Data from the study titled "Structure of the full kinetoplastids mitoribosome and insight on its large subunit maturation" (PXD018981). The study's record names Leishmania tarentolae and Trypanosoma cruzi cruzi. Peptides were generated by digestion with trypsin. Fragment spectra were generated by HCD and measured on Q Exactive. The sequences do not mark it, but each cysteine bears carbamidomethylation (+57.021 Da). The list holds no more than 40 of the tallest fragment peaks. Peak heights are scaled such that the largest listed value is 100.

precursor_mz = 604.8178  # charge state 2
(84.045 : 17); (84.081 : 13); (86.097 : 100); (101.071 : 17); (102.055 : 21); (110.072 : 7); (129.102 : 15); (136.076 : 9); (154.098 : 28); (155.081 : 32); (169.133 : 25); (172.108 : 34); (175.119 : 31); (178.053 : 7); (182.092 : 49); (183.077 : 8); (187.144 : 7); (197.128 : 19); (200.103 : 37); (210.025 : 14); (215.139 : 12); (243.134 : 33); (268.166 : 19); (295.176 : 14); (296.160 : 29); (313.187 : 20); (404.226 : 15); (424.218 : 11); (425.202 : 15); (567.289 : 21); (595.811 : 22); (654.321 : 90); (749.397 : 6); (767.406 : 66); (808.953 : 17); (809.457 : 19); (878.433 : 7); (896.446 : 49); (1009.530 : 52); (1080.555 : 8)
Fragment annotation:
ion	m/z
imm E-18	84.045
imm L/I	86.097
a1	101.071
imm E	102.055
imm Y	136.076
a2	172.108
y1	175.119
b2-18	182.092
b2-17	183.077
b2	200.103
int. LE-28	215.139
int. LE	243.134
b3-18	295.176
b3-17	296.160
b3	313.187
y3	404.226
b4-18	424.218
b4-17	425.202
y4	567.289
precursor-18^2	595.811
y5	654.321
y6-18	749.397
y6	767.406
y7-18	878.433
y7	896.446
y8	1009.530
Best hit: QALELSYTQR, very strong
Modified residues: none
Mass error: +1.1 ppm
Bond coverage: 7 of 9
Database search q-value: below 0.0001
Species: Leishmania tarentolae
Neutral mass: 1207.621 Da